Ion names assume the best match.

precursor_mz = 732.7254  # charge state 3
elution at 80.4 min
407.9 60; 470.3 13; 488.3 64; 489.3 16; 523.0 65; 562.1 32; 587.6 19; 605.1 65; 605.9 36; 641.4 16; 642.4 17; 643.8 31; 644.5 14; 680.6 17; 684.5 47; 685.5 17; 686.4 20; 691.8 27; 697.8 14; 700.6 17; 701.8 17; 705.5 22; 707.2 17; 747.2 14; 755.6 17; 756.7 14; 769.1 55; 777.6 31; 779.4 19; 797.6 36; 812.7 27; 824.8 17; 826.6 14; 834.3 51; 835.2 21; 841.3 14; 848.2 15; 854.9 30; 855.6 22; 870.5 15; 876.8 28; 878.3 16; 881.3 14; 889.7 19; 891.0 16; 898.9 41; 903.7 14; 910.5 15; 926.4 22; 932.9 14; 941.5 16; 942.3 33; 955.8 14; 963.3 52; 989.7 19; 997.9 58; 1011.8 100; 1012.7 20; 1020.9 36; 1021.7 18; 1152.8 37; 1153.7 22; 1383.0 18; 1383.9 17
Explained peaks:
488.3	y4
644.5	y5
407.9	y7^2+
523.0	y9^2+
587.6	y10^2+
643.8	y11^2+
562.1	y14^3+
605.1	y15^3+
910.5	b7
1152.8	b9
691.8	b11^2+
854.9	b14^2+
903.7	b15^2+
1011.8	b17^2+
926.4	y8-NH3
489.3	y4 M+1
1153.7	b9 M+1
Possible identities:
1. (fo)-LLEELQRLETELGRPSER | moderate, 75%
Measured neutral mass: 2195.154 Da

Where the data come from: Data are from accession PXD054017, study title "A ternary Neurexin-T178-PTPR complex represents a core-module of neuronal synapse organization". The study's record names Mus musculus and Rattus norvegicus. Sample details: material: brain membrane fraction; treatment: affinity purification with anti-RTN4R; method: Orbitrap Elite, CID top10. Proteolysis was carried out with trypsin. Fragment masses are of low resolution, good to about 0.5 m/z.